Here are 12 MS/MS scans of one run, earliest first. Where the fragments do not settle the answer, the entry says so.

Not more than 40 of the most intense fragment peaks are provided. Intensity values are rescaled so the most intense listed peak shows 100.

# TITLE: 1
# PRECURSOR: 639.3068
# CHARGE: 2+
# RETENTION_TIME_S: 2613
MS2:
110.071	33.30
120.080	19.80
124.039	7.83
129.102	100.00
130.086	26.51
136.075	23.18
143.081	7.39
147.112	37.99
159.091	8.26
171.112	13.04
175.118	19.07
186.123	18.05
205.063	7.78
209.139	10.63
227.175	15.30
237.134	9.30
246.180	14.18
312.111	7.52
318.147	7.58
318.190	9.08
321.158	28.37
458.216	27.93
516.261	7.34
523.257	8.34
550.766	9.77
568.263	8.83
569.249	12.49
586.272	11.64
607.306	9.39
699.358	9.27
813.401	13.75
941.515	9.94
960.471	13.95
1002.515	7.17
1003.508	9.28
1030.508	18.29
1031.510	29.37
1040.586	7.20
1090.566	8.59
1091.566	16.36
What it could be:
* LGM[Oxidation]FNIQHC[Propionamide]K 90%
Error: -5.2 ppm; Bonds covered: 8 of 9; Taxon: Homo sapiens; Measured neutral mass: 1276.599 Da; Order not shown by the fragments: L1-G2
Annotation:
- y1, 147.112
- y2, 321.158
- y3, 458.216
- y4, 586.272
- y5, 699.358
- y6, 813.401
- y7, 960.471
- b2, 171.112
- b3, 318.147
- y1-H2O, 129.102
- y1-NH3, 130.086
- y4-H2O, 568.263
- y4-NH3, 569.249
- precursor-CH4SO++, 607.306
- immonium H, 110.071
- immonium F, 120.080

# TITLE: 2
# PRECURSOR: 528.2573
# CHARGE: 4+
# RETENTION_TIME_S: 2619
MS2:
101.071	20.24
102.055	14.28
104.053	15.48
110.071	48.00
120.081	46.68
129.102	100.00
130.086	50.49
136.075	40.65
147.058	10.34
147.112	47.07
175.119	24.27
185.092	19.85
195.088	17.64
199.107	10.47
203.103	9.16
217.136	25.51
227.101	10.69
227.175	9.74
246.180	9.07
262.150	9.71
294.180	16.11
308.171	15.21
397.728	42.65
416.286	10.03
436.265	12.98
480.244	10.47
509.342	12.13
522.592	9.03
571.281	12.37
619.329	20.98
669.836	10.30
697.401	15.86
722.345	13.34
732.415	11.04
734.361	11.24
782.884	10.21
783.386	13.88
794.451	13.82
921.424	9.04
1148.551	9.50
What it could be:
* TTQQSPEDC[Propionamide]DFKKDGLVK 35%
Measured neutral mass: 2109.000 Da
Annotation:
- y1, 147.112
- y2, 246.180
- y4, 416.286
- y11++, 669.836
- y12++, 734.361
- y13++, 782.884
- b2, 203.103
- y1-H2O, 129.102
- y1-NH3, 130.086
- b2-H2O, 185.092
- immonium Q, 101.071
- immonium E, 102.055
- immonium F, 120.081
- y13++ isotope, 783.386

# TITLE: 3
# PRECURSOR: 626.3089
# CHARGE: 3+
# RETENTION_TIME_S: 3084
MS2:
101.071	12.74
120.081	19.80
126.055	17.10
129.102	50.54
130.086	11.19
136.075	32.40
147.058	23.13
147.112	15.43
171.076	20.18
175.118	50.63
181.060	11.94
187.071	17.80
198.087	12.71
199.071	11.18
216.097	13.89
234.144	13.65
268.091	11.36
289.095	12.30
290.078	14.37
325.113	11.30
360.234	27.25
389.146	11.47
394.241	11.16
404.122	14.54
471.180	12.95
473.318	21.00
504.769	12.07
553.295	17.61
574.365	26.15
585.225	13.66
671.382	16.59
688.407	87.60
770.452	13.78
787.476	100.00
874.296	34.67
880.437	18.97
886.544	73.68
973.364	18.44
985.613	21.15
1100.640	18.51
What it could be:
* QSSGENC[Propionamide]DVVVNTLGKR 75%
Measured neutral mass: 1875.905 Da
Annotation:
- y1, 175.118
- y3, 360.234
- y4, 473.318
- y5, 574.365
- y6, 688.407
- y7, 787.476
- y7++, 394.241
- y8, 886.544
- y9, 985.613
- y10, 1100.640
- b2, 216.097
- y6-NH3, 671.382
- y7-NH3, 770.452
- b2-H2O, 198.087
- b2-NH3, 199.071
- b5-H2O, 471.180
- b6-H2O, 585.225
- b8-H2O, 874.296
- b9-H2O, 973.364
- a1, 101.071
- GE internal, 187.071
- NC[Propionamide] internal, 289.095
- C[Propionamide]D internal, 290.078
- C[Propionamide]DV internal, 389.146
- NC[Propionamide]D internal, 404.122

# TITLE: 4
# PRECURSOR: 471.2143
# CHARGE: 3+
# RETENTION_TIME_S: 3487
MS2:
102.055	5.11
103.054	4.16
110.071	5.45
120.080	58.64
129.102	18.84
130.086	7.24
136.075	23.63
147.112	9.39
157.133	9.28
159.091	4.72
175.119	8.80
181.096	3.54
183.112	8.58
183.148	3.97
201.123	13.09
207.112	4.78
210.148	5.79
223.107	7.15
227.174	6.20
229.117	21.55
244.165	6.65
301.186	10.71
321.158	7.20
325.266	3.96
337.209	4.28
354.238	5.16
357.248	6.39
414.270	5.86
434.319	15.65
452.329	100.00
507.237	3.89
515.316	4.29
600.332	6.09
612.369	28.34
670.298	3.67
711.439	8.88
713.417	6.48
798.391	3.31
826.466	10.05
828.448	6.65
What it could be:
* FSSYEKYWC[Propionamide]K 75%
Measured neutral mass: 1410.621 Da
Annotation:
- y1, 147.112
- y2, 321.158
- y3, 507.237
- y4, 670.298
- y5, 798.391
- y1-H2O, 129.102
- y1-NH3, 130.086
- a2, 207.112
- immonium E, 102.055
- immonium F, 120.080
- immonium Y, 136.075
- immonium W, 159.091

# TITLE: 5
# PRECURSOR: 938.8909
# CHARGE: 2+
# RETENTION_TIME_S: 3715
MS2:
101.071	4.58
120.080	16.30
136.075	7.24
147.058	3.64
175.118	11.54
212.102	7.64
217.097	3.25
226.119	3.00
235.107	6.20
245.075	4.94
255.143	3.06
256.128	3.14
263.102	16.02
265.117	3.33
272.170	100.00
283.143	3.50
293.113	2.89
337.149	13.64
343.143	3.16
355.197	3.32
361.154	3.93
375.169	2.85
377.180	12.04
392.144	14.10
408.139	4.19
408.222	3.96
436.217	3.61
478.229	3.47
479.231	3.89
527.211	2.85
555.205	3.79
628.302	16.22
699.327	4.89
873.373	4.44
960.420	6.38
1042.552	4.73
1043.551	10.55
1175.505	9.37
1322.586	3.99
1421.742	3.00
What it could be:
* FDEYFSQSC[Propionamide]APGSDPR 75%
Measured neutral mass: 1875.767 Da
Annotation:
- y1, 175.118
- y2, 272.170
- y6, 628.302
- y9, 960.420
- y11, 1175.505
- y12, 1322.586
- b2, 263.102
- b3, 392.144
- b4, 555.205
- y2-NH3, 255.143
- a2, 235.107
- a4, 527.211
- APG internal, 226.119
- DE internal, 245.075
- EY-CO internal, 265.117
- EY internal, 293.113
- C[Propionamide]AP internal, 343.143
- DEY internal, 408.139
- immonium Q, 101.071
- immonium F, 120.080
- immonium Y, 136.075

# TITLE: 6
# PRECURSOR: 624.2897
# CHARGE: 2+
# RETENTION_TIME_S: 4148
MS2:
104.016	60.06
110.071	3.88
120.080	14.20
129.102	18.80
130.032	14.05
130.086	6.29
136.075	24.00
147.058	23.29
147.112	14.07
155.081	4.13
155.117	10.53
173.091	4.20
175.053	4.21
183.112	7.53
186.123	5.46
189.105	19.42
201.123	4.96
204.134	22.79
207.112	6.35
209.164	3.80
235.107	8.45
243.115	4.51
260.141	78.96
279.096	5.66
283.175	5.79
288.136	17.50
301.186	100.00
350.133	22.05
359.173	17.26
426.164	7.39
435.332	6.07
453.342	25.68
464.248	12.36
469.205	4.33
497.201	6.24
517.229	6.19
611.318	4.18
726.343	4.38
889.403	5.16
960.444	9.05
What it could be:
* C[Propionamide]LAYDFYPGK 75%
Measured neutral mass: 1246.565 Da
Annotation:
- y1, 147.112
- y2, 204.134
- y3, 301.186
- y4, 464.248
- y5, 611.318
- y6, 726.343
- y7, 889.403
- y8, 960.444
- b2, 288.136
- b3, 359.173
- y1-H2O, 129.102
- y1-NH3, 130.086
- y2-H2O, 186.123
- y3-H2O, 283.175
- a1, 147.058
- a2, 260.141
- PG internal, 155.081
- AY-CO internal, 207.112
- AY internal, 235.107
- YD internal, 279.096
- AYD internal, 350.133
- YDF internal, 426.164
- AYDF internal, 497.201
- immonium F, 120.080
- immonium Y, 136.075

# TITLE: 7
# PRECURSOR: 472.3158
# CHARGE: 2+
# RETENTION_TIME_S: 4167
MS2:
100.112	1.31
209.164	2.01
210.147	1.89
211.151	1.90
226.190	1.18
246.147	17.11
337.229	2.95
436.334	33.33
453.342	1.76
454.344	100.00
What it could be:
* TLLISKIR 30%
Measured neutral mass: 942.617 Da
Annotation: none

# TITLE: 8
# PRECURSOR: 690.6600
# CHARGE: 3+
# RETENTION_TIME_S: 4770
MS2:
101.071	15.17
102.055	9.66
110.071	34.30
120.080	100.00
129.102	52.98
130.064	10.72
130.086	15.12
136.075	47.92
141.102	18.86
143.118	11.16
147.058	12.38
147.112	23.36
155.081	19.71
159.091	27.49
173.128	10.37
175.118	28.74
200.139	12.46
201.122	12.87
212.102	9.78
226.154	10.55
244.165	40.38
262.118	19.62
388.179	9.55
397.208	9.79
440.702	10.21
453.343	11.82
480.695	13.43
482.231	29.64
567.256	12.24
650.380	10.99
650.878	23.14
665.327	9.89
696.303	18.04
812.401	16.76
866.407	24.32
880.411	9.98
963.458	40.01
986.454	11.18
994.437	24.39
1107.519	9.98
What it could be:
* NPSGHC[Propionamide]LVDLPGLEGCYPK 35%
Measured neutral mass: 2068.958 Da
Annotation:
- y1, 147.112
- y2, 244.165
- y5, 567.256
- y6, 696.303
- y8, 866.407
- y9, 963.458
- y9++, 482.231
- b2, 212.102
- b9, 994.437
- b10, 1107.519
- y1-H2O, 129.102
- y1-NH3, 130.086
- y2-H2O, 226.154
- PGLE internal, 397.208
- immonium E, 102.055
- immonium H, 110.071
- immonium Y, 136.075

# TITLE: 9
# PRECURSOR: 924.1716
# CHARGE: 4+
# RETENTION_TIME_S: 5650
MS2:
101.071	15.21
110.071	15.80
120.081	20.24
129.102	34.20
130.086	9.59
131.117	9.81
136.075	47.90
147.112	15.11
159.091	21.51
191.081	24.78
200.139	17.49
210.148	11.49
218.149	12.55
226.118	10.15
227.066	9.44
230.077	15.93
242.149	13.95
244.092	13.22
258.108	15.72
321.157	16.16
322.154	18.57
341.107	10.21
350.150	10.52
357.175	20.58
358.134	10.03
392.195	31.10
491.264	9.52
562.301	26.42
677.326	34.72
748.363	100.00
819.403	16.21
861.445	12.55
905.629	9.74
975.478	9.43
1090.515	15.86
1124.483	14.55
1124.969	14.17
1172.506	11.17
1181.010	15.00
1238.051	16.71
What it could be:
* YWCNDGKTPGAVNAC[Propionamide]HLSCSALLQDNIADAVACAK 25%
Measured neutral mass: 3692.657 Da
Annotation:
- y1, 147.112
- y2, 218.149
- y3, 321.157
- y4, 392.195
- y5, 491.264
- y6, 562.301
- y7, 677.326
- y8, 748.363
- y9, 861.445
- y11, 1090.515
- b2, 350.150
- y1-H2O, 129.102
- y1-NH3, 130.086
- y2-H2O, 200.139
- a2, 322.154
- PGA internal, 226.118
- ND internal, 230.077
- LQ internal, 242.149
- QD internal, 244.092
- ADA internal, 258.108
- LQD internal, 357.175
- QDN internal, 358.134
- immonium Q, 101.071
- immonium H, 110.071
- immonium Y, 136.075
- immonium W, 159.091

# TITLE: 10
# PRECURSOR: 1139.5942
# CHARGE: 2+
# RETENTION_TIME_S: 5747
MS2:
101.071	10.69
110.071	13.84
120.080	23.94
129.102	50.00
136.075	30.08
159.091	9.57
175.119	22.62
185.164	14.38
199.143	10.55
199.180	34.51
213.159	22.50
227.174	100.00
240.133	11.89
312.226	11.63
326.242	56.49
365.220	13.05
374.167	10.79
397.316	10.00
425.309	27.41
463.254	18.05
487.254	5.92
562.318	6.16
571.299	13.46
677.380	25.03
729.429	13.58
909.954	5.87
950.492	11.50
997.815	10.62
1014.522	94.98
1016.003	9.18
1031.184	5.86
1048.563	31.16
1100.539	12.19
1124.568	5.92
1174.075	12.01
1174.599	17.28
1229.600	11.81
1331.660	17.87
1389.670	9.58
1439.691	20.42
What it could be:
* LYGEKTYNFLPEFLVSTQK selected as M+1 60%
Measured neutral mass: 2277.174 Da (M+1 peak)
Annotation:
- y4, 463.254
- y5, 562.318
- y9, 1048.563
- b10, 1229.600
- y1-H2O, 129.102
- immonium Q, 101.071
- immonium F, 120.080
- immonium Y, 136.075

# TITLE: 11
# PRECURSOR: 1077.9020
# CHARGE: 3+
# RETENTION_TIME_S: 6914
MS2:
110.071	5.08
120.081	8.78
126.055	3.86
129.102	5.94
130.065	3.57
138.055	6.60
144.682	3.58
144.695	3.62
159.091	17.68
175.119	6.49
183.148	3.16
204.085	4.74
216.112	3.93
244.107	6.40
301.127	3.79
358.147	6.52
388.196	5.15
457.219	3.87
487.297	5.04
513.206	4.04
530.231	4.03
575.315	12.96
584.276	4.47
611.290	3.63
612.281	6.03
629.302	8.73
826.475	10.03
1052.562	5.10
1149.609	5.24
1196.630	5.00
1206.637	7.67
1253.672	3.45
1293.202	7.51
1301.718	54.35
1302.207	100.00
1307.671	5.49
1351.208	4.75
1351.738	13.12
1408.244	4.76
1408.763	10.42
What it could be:
* TAGWNVPIGTLRPFLN[Deamidated]WTGPPEPIEAAVAR 65%
Measured neutral mass: 3230.684 Da
Annotation:
- y1, 175.119
- y5, 487.297
- y8, 826.475
- y10, 1052.562
- y11, 1149.609
- y11++, 575.315
- y12, 1206.637
- y13, 1307.671
- y23++, 1253.672
- y24++, 1302.207
- y25++, 1351.738
- y26++, 1408.763
- b5, 530.231
- b6, 629.302
- y24-H2O++, 1293.202
- b5-NH3, 513.206
- b6-H2O, 611.290
- b6-NH3, 612.281
- GW-CO internal, 216.112
- GW internal, 244.107
- WN internal, 301.127
- GWN internal, 358.147
- GWNV internal, 457.219
- immonium F, 120.081
- immonium W, 159.091

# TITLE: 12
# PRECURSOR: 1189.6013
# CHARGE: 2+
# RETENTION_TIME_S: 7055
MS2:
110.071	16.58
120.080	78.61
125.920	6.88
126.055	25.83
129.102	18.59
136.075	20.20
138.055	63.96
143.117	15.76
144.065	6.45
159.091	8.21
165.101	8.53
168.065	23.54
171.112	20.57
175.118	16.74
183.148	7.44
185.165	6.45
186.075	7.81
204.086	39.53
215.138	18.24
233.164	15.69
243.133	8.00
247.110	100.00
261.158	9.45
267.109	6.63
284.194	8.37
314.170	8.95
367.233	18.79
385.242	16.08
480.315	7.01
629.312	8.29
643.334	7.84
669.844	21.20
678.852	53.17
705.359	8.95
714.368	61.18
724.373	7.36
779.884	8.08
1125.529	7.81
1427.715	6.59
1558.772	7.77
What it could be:
* AVLTIDEKGTEAAGAMFLEAIPM 90%
Error: -1.2 ppm; Bonds covered: 7 of 22; Taxon: Homo sapiens; Measured neutral mass: 2377.188 Da; Order not shown by the fragments: A1-V2, I5-G14, F17-I21, P22-M23
Annotation:
- y2, 247.110
- b2, 171.112
- b3, 284.194
- b4, 385.242
- b14++, 678.852
- b15, 1427.715
- b15++, 714.368
- b16, 1558.772
- b16++, 779.884
- b4-H2O, 367.233
- b5-H2O, 480.315
- b7-H2O, 724.373
- b14-H2O++, 669.844
- b15-H2O++, 705.359
- a2, 143.117
- LT internal, 215.138
- FL-CO internal, 233.164
- LE internal, 243.133
- FL internal, 261.158
- LEA internal, 314.170
- immonium F, 120.080

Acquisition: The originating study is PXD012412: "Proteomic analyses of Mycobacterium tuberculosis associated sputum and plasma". The study covers Mycobacterium tuberculosis and Homo sapiens. Proteomic survey of sputum and blood plasma from people with active tuberculosis, latent tuberculosis and healthy individuals, aiming to find biomarkers that distinguish infection outcomes. The sample: extract: FASP tryptic digest. Digested with trypsin. The spectra come from Q Exactive, and fragmentation was by HCD.